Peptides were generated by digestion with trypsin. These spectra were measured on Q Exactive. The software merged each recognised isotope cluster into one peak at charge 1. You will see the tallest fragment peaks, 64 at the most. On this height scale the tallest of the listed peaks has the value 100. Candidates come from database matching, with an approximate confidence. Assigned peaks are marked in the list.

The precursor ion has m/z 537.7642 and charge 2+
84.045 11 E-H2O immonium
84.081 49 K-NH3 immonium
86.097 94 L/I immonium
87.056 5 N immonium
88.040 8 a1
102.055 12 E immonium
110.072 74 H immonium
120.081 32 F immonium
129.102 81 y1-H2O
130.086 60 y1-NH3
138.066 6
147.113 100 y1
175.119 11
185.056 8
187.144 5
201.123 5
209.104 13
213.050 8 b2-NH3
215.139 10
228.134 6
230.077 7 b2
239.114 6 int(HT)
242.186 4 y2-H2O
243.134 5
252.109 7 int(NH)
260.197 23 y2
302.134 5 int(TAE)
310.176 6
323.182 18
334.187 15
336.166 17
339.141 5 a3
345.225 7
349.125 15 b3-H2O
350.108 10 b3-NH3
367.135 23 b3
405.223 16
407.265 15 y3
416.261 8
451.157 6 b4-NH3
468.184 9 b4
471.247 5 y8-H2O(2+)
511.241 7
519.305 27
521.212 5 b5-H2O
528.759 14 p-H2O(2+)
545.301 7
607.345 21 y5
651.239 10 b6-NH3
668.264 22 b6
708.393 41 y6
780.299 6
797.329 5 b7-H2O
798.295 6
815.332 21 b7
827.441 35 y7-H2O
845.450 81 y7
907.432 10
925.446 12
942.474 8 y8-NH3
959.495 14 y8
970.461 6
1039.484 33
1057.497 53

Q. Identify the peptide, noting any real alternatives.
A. DNHTAEFLK (0.99)

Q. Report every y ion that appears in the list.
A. y1, y2, y3, y5, y6, y7 and y8.